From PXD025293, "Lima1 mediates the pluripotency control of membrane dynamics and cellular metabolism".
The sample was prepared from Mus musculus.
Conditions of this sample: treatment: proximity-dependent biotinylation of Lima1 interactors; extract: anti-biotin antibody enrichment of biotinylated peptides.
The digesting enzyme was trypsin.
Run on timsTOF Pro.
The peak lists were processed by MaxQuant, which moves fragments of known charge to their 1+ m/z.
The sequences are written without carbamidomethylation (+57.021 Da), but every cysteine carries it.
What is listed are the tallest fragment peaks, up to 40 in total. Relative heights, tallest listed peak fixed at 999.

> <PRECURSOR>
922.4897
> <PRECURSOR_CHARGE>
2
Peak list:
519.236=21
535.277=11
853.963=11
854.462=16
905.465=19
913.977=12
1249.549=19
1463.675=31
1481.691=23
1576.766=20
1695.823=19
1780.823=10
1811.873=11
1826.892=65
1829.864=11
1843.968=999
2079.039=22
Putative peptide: HHFLHSLALLGVPSCR
P(correct): 60%
Fragment ions:
1843.968 → precursor
519.236 → y4
854.462 → y15²⁺ iso1
913.977 → precursor-NH3²⁺
535.277 → b4
853.963 → y15²⁺